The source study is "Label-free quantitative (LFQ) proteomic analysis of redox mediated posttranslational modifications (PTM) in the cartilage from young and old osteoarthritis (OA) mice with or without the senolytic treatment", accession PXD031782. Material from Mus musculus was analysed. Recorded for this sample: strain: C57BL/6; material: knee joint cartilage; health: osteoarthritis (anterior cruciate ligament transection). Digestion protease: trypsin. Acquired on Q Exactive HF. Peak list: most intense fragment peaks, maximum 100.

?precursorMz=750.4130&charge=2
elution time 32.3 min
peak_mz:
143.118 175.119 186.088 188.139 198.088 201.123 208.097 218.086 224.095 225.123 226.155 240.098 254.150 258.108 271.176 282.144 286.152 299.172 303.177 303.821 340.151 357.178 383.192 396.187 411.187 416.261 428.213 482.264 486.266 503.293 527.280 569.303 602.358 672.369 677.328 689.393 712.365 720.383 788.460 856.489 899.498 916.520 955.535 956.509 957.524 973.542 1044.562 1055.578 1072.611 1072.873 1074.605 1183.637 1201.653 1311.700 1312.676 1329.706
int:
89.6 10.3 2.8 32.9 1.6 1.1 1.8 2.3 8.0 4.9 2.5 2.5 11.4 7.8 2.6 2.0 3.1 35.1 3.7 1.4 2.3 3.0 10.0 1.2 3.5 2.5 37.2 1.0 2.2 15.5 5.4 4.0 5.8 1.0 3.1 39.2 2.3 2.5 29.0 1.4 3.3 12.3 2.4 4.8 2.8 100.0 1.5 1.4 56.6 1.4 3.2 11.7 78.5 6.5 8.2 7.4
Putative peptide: [+57.0215]-LQEVGQVSVSLQR
Assignment confidence: probable, 85%
Elemental formula: C63H110N20O22 | Backbone bonds with an ion: 12 of 12 | Measured neutral mass: 1498.811 Da | Order taken from the database: none
Fragment matches: {"143.118": "a1+", "175.119": "y1+", "186.088": "int GQ", "201.123": "int SL", "240.098": "int QE-H2O", "258.108": "int QE", "271.176": "a2+", "282.144": "b2-NH3+", "286.152": "y2-NH3+", "299.172": "b2+", "303.177": "y2+", "357.178": "int QEV", "411.187": "b3-NH3+", "416.261": "y3+", "428.213": "b3+", "486.266": "y4-NH3+", "503.293": "y4+", "527.280": "b4+", "602.358": "y5+", "672.369": "y6-NH3+", "689.393": "y6+", "712.365": "b6+", "788.460": "y7+", "899.498": "y8-NH3+", "916.520": "y8+", "955.535": "y9-H2O+", "956.509": "y9-NH3+", "973.542": "y9+", "1055.578": "y10-NH3+", "1072.611": "y10+", "1183.637": "y11-H2O+", "1201.653": "y11+", "1311.700": "y12-H2O+", "1312.676": "y12-NH3+", "1329.706": "y12+"}